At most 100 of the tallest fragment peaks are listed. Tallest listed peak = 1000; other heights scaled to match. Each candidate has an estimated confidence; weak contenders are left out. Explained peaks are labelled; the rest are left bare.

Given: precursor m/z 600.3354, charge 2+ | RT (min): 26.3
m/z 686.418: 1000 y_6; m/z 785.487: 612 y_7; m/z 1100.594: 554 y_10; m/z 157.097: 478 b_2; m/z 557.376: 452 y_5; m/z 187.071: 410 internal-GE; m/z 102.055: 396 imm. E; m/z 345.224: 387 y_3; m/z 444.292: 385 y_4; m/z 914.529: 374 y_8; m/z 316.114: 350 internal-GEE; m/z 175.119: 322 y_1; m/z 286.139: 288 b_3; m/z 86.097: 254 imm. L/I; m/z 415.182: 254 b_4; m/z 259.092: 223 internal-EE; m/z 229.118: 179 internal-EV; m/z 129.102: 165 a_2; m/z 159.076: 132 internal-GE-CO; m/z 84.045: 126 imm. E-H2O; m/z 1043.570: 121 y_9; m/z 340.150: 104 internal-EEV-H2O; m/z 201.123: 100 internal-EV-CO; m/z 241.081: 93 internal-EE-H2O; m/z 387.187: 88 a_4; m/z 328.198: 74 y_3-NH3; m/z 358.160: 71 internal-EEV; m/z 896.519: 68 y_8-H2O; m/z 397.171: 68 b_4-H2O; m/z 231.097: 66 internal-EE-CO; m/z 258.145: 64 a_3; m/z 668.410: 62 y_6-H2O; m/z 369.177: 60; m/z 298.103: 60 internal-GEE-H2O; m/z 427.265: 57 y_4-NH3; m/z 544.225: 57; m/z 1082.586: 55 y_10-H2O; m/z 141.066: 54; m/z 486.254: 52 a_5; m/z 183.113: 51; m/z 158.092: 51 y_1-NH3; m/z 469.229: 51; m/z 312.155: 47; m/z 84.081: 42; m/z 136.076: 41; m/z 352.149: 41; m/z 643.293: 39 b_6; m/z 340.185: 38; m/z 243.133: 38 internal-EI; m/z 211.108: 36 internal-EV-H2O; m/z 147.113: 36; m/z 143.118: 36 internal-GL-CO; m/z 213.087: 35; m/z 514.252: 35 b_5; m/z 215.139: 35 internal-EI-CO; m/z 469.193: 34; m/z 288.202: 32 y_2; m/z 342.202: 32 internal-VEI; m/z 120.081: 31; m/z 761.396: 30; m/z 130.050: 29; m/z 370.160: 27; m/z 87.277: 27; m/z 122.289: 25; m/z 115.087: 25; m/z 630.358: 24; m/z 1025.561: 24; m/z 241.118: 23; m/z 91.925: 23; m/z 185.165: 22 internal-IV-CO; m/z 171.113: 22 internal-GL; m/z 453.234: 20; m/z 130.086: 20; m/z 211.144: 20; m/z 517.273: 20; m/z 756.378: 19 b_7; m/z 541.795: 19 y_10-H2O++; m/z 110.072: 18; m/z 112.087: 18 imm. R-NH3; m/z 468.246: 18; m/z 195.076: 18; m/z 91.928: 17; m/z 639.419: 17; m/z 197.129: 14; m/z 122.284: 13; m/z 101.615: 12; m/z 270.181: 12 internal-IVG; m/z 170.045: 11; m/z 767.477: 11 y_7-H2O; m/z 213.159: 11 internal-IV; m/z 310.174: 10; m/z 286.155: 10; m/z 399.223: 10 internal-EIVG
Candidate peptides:
* VGEEVEIVGLR - 99%
PTMs: none
Chemical formula: C52H90N14O18
Theoretical neutral mass: 1198.6558 Da
Error: +0.4 ppm
Share of listed intensity explained: 89%
Protein match: Elongation factor Tu (tuf, B5Y989)
Location: 249-259
Species: Coprothermobacter proteolyticus
Observed mass: 1198.656 Da

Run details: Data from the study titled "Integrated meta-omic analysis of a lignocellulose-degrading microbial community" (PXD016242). Sample conditions: organism: SEM1b microbial consortium (Ruminiclostridium thermocellum, Coprothermobacter proteolyticus, Methanothermobacter thermautotrophicus and others); material: cells from culture; medium: spruce cellulose medium; time: 13 h. Protein digestion was performed with trypsin. Run on Q Exactive, fragmented with HCD.